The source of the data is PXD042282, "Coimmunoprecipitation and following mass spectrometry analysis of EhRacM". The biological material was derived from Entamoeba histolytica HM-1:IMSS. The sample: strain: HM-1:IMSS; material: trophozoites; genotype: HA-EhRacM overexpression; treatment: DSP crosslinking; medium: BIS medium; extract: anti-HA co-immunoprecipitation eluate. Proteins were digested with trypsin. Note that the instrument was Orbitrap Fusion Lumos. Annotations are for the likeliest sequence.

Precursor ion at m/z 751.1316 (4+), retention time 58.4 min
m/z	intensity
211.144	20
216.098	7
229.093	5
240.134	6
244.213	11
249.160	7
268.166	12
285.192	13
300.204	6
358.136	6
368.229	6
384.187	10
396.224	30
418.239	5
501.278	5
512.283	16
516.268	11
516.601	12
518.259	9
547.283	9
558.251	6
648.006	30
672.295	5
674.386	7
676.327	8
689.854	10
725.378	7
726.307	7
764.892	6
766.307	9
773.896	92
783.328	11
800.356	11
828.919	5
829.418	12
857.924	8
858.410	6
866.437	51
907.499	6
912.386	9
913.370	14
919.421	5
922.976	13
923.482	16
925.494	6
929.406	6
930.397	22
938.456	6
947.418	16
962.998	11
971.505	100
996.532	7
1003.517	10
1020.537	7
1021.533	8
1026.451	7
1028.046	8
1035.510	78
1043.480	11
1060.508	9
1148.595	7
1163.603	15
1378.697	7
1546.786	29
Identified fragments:
211.14	int(LP)
216.10	int(SQ)
229.09	int(NN)
268.17	int(PIG)
358.14	int(NNE)
384.19	int(QPAS)
396.22	int(PIGQ)
418.24	y3
512.28	int(PASQK)
516.27	y13³⁺
516.60	y13³⁺ iso1
518.26	y8²⁺
547.28	y4
558.25	b5
648.01	y17³⁺
672.30	b6
676.33	y5
689.85	y11²⁺
726.31	b7-NH3
764.89	y13-H2O²⁺
773.90	y13²⁺
783.33	b8-NH3
800.36	b8
828.92	y14-H2O²⁺
829.42	y14-NH3²⁺
857.92	y15-NH3²⁺
866.44	y15²⁺
919.42	a9
922.98	y16²⁺
923.48	y16²⁺ iso1
929.41	b9-H2O
930.40	b9-NH3
938.46	y7
947.42	b9
963.00	y17-NH3²⁺
971.51	y17²⁺
1028.05	y18²⁺
1035.51	y8
1043.48	b10-NH3
1060.51	b10
1163.60	y9
1378.70	y11
1546.79	y13
Top candidate: SLNNENAGFLPIGQPASQKPYVEEKDR
Posterior probability: 0.99
Other candidates: nothing close
Modifications: none | Precursor mass error: +1.1 ppm | Share of listed intensity explained: 82% | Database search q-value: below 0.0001